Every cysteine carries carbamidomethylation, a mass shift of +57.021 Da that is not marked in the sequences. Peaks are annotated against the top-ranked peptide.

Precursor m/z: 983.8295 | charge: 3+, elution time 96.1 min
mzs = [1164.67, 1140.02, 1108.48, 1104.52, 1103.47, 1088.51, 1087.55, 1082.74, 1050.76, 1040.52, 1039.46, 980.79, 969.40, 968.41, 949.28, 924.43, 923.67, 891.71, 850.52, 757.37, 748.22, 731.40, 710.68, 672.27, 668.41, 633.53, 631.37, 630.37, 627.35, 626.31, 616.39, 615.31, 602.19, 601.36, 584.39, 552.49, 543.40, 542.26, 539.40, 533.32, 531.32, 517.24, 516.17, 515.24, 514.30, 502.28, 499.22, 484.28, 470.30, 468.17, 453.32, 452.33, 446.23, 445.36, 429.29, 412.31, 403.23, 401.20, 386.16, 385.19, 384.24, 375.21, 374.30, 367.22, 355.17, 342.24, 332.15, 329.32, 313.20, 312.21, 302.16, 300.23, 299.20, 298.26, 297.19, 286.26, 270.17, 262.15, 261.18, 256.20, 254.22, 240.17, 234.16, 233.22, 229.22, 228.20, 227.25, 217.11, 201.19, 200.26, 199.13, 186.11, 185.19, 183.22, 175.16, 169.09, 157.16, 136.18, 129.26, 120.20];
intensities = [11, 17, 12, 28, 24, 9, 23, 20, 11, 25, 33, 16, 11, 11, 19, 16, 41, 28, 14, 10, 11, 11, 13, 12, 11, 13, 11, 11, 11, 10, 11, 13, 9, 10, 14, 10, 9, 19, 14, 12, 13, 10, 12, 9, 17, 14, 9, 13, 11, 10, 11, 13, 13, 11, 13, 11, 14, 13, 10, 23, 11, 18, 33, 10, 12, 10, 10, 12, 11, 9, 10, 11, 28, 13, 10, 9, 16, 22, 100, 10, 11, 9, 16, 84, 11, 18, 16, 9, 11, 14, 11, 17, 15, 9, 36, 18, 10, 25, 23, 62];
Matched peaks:
m/z 175.16: y1
m/z 403.23: y3
m/z 502.28: y4
m/z 601.36: y5
m/z 1103.47: y9
m/z 923.67: y16^2
m/z 980.79: y17^2
m/z 1082.74: y19^2
m/z 261.18: b2
m/z 374.30: b3
m/z 445.36: b4
m/z 1104.52: b10
m/z 157.16: y1-18
m/z 385.19: y3-18
m/z 484.28: y4-18
m/z 584.39: y5-17
m/z 1087.55: b10-17
m/z 233.22: a2
m/z 731.40: y6-17 or y12^2
m/z 120.20: imm F
m/z 1088.51: b10-17 13C
First choice: FLLANLNGFNPATDMVKPEEM(ox)VVLDR (0.98)
Modifications: oxidation on M21 | Elemental formula: C131H209N33O40S2 | Calculated monoisotopic mass: 2948.4776 Da | Bonds covered: 11 of 25 | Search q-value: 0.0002 | Observed mass: 2948.467 Da | Stretches of unproven order: F1-L2, N5-N7, G8-F9, P11-K17, P18-M21, L24-D25

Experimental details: Sample organism: Salmonella phage SPN3US. Sample conditions: material: cells; medium: M9CA medium with glucose. The digest was prepared with trypsin. Instrument used: Orbitrap Fusion Lumos. Fragment m/z values are accurate only to about 0.5.